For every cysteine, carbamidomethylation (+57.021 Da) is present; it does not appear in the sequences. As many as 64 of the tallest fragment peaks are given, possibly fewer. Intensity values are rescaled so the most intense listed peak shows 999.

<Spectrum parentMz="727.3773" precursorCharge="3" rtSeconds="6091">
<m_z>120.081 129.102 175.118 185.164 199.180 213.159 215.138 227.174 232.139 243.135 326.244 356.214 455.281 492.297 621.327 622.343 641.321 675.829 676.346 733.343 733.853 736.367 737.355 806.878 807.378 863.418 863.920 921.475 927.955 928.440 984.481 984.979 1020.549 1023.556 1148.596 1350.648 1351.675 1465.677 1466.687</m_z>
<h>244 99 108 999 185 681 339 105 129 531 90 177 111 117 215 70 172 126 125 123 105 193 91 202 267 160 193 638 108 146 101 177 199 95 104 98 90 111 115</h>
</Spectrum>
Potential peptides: {"VIIELFDSDQVGKDEFLGR": 0.99}
Modified residues: none; Molecular formula: C98H154N24O32; Theoretical neutral mass: 2179.1161 Da; Explained intensity: 77%; Bonds covered: 14 of 18; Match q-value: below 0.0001; Organism: Rattus norvegicus; Observed mass: 2179.110 Da
Assigned peaks: 120.081: imm(F), 175.118: y1+, 185.164: a2+, 199.180: internal-II-CO, 213.159: b2+, 227.174: internal-II, 232.139: y2+, 326.244: b3+, 356.214: internal-IIE, 455.281: b4+, 492.297: y4+, 621.327: y5+, 675.829: y12++, 733.343: y13++, 736.367: y6+, 806.878: y14++, 807.378: y14++ iso1, 863.418: y15++, 863.920: y15++ iso1, 921.475: y8+, 927.955: y16++, 984.481: y17++, 984.979: y17++ iso1, 1020.549: y9+, 1148.596: y10+, 1350.648: y12+, 1465.677: y13+, 1466.687: y13+ iso1

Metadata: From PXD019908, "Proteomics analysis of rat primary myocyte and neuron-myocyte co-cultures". Sampled organism(s): Rattus norvegicus. The peptides result from digestion with trypsin. Recorded on Q Exactive.